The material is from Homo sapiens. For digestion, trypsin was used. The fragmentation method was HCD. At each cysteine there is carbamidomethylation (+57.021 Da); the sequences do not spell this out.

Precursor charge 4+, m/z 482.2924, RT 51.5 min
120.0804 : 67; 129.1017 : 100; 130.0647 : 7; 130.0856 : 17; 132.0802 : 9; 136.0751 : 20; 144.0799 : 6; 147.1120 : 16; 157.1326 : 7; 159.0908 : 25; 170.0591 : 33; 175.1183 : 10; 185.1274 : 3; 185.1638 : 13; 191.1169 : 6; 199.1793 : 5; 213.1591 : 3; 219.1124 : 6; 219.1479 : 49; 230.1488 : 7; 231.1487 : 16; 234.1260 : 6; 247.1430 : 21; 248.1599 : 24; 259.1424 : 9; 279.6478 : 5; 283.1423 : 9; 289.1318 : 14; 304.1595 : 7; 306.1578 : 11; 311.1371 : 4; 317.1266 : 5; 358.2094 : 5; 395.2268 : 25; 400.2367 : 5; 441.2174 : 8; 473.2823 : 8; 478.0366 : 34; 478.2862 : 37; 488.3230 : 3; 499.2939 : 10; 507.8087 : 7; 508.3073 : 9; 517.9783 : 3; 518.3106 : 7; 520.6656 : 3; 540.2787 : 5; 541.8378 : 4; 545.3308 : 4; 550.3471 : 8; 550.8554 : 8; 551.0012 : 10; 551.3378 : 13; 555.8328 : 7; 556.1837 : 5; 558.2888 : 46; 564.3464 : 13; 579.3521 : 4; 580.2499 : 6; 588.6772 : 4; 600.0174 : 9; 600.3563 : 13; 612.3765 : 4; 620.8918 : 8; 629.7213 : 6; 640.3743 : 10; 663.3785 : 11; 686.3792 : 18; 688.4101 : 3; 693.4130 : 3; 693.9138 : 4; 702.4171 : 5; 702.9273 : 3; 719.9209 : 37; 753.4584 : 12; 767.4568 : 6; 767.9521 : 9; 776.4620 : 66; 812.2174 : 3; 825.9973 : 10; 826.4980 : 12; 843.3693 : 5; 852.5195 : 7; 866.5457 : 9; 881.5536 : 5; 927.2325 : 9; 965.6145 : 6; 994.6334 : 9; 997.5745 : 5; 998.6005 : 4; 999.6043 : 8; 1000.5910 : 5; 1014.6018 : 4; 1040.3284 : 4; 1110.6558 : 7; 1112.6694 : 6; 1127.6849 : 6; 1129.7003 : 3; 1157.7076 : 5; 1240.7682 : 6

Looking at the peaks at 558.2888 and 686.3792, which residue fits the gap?
Gap of 128.0904 observed, consistent with residue mass 128.0950 for lysine (K).

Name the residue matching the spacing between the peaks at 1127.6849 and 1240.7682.
The gap equals 113.0833 and corresponds to leucine or isoleucine (L/I), which has a residue mass of 113.0841.

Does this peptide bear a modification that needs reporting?
Nope.

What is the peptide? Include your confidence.
KFVLLAREGLLKYFTK
Estimated confidence: 99%

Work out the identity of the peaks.
imm F = 120.08 | y1-H2O = 129.10 | y1-NH3 = 130.09 | imm Y = 136.08 | y1 = 147.11 | int LA-CO = 157.13 | int LA = 185.13 | int VL-CO = 185.16 | int VL = 213.16 | int FV-CO = 219.15 | y2-H2O = 230.15 | int FV = 247.14 | y2 = 248.16 | b2-NH3 = 259.14 | y4^2 = 279.65 | int YF-CO = 283.14 | int YF = 311.14 | b3-NH3 = 358.21 | y3 = 395.23 | y6^2 = 400.24 | parent-NH3^4 = 478.04 | parent-NH3^4+i = 478.29 | b4 = 488.32 | b9-NH3^2 = 499.29 | b9^2 = 507.81 | y13^3 = 517.98 | y4-H2O = 540.28 | y14^3 = 551.00 | y14^3+i = 551.34 | b10-NH3^2 = 555.83 | y4 = 558.29 | b10^2 = 564.35 | y15^3 = 600.02 | y15^3+i = 600.36 | b11-NH3^2 = 612.38 | b11^2 = 620.89 | y11^2 = 663.38 | y5 = 686.38 | y12^2 = 719.92 | y13-H2O^2 = 767.46 | y13-NH3^2 = 767.95 | y13^2 = 776.46 | y14^2 = 826.00 | y14^2+i = 826.50 | b9-NH3 = 997.57 | b9 = 1014.60 | b10-NH3 = 1110.66 | b10 = 1127.68 | b11 = 1240.77